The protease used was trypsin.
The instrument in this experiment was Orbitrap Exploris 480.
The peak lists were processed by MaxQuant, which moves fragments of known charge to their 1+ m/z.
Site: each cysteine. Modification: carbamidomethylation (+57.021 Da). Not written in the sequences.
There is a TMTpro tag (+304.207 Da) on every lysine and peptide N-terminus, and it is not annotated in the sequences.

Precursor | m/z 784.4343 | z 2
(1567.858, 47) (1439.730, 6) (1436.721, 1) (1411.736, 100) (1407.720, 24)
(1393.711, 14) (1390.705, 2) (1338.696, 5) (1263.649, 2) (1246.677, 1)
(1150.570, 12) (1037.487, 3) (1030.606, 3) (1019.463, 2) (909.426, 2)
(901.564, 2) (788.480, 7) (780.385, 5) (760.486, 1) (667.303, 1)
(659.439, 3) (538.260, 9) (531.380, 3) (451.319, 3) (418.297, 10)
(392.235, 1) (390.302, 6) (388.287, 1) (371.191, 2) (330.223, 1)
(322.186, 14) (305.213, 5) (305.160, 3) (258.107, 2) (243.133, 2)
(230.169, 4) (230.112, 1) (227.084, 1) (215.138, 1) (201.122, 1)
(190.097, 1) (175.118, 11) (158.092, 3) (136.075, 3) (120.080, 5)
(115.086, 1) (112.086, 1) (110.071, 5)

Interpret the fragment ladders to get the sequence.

The precursor at m/z 784.4343, charge 2+, has a neutral mass of 1566.854 Da.

In the y series, reading runs from the C-terminus and begins at water plus a proton (19.018):
y1 175.118: +156.100 = R
y2 322.186: +147.068 = F
y4 538.260: +216.074 = tentatively D + T, or E + S, order unknown
y5 667.303: +129.043 = E
y6 780.385: +113.082 = L/I
y7 909.426: +129.041 = E
y8 1037.487: +128.061 = Q
y9 1150.570: +113.083 = L/I
Delta mass, final y ion to intact peptide (MH+): 417.29 = L/I with the terminal +304.21

b series, N-terminal residue first, counted from a proton (1.007):
b1 418.297: +417.290 = L/I with the terminal +304.21
b2 531.380: +113.083 = L/I
b3 659.439: +128.059 = Q
b4 788.480: +129.041 = E
b5 901.564: +113.084 = L/I
b6 1030.606: +129.042 = E
b8 1246.677: +216.071 = tentatively D + T, or E + S, order unknown
From the last b ion to the whole peptide (MH+, less water): 303.17 = tentatively F + R, order unknown

So far the sequence reads LLQELE<216.071>FR, with masses in place of the unread parts. Mass does not tell L from I, so L stands for either.

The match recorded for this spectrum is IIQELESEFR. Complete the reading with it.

216.071: SE, 216.075 by calculation
The whole peptide comes to 1566.858 Da, against 1566.854 measured.

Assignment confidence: near certain, 99%
Ions assigned: 112.09 imm. R-NH3, 120.08 imm. F, 158.09 y_1-NH3, 175.12 y_1, 305.16 y_2-NH3, 305.21 tag ion, 322.19 y_2, 371.19 internal-IQE, 390.30 a_1, 418.30 b_1, 531.38 b_2, 538.26 y_4, 659.44 b_3, 667.30 y_5, 760.49 a_4, 780.39 y_6, 788.48 b_4, 901.56 b_5, 909.43 y_7, 1030.61 b_6, 1037.49 y_8, 1150.57 y_9, 1246.68 b_8, 1567.86 precursor